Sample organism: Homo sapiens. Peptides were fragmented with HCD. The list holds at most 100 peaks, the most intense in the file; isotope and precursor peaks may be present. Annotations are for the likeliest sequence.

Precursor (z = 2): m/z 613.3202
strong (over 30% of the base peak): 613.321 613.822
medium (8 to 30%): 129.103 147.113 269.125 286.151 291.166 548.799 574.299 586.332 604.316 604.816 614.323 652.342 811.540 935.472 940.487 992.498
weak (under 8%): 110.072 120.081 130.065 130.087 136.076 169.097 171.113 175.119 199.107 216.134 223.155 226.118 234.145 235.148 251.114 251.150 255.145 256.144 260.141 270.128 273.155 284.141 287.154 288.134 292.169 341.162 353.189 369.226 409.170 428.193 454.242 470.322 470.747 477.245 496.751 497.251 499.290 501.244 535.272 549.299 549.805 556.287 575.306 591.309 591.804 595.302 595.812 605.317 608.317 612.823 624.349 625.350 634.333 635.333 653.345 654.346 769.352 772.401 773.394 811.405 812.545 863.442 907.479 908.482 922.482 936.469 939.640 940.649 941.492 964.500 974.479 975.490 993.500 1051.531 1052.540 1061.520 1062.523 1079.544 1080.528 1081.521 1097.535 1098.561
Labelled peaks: y1 +K = 147.11; y2 +S = 234.15; y3 +G = 291.17; y4 +W = 477.25; y5 +P = 574.30; y7 +PT = 772.40; y9 +PA = 940.49; y9 2+ = 470.75; y10 2+ +R = 548.80; b2 +ER = 286.15; b4 +PA = 454.24; b6 +PT = 652.34; b8 +PW = 935.47; b9 +G = 992.50; b9 2+ = 496.75; y1-H2O = 129.10; y1-NH3 = 130.09; y2-H2O = 216.13; y3-H2O = 273.16; y5-H2O = 556.29; y9-H2O = 922.48; b2-NH3 = 269.13; b6-H2O = 634.33; b9-H2O = 974.48; b10-H2O = 1061.52; a6 = 624.35; a8 = 907.48; a9 = 964.50; prec-H2O 2+ = 604.32; prec 2+ = 613.32; internal PA = 169.10; internal PT-CO = 171.11; internal PT = 199.11; internal PW-CO = 256.14; internal PW = 284.14; internal PWG = 341.16; internal PWGS = 428.19; y2 iso1 = 235.15; b2-NH3 iso1 = 270.13; b2 iso1 = 287.15; y3 iso1 = 292.17; b9 2+ iso1 = 497.25; y10 2+ iso1 = 549.30; y10 2+ iso2 = 549.81; y5 iso1 = 575.31; prec-H2O 2+ iso1 = 604.82; prec-H2O 2+ iso2 = 605.32; prec 2+ iso1 = 613.82; prec 2+ iso2 = 614.32; a6 iso1 = 625.35; b6-H2O iso1 = 635.33; b6 iso1 = 653.35; b6 iso2 = 654.35; a8 iso1 = 908.48; b8 iso1 = 936.47; y9 iso1 = 941.49; b9-H2O iso1 = 975.49; b9 iso1 = 993.50
Top candidate: ERPAPTPWGSK (99%)
Elemental formula: C55H84N16O16; Precursor mass error: +0.6 ppm; Cleavages seen: 8 of 10; Protein match: Actin-related protein 2/3 complex subunit 1B (ARPC1B, O15143); Protein positions: 178-188; Species: Homo sapiens; Order taken from the database: P3-A4, P5-T6